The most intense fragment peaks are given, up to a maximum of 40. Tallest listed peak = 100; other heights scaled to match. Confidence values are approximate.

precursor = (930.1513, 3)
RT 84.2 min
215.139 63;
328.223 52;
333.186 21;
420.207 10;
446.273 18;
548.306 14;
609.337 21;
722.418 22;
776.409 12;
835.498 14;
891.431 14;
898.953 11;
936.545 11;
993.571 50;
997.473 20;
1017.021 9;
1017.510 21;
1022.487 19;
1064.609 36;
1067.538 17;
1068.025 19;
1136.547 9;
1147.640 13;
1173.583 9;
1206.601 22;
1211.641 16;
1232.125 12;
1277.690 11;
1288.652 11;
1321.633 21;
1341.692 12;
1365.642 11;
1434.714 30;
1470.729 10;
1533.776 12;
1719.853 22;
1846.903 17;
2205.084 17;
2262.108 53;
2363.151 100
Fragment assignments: 420.21 y(4), 548.31 y(5), 776.41 y(7), 891.43 y(8), 1022.49 y(9), 1206.60 y(11), 1321.63 y(12), 1434.71 y(13), 1533.78 y(14), 1846.90 y(18), 215.14 b(2), 328.22 b(3)
Best hit: TILVTGATGQQGGAVIDALMDLDKSGEK, probability 90%
PTMs: none | Formula: C118H202N32O43S | Explained intensity: 32% | Backbone bonds with an ion: 12 of 27 | Protein: NmrA-like domain-containing protein (SMACR_07756, A0A8S8ZQV8) | Residues: 14-41 | Species: Sordaria macrospora
Another precursor seems to contribute: FGGEEEM(+15.99)AGTILYLASR [z=2] - 333.19 y(3), 446.27 y(4), 609.34 y(5), 722.42 y(6), 835.50 y(7), 936.55 y(8), 993.57 y(9), 1064.61 y(10), 1211.64 y(11)

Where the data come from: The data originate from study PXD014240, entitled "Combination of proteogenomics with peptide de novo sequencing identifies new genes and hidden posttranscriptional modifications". Species: Sordaria macrospora. Recorded for this sample: strain: R19027 (wild type); genotype: wild type; genome: PRJNA391581; material: mycelium; time: 7 days; medium: BMM liquid medium; method: trypsin digestion, pH 8. Peptides were generated by digestion with trypsin.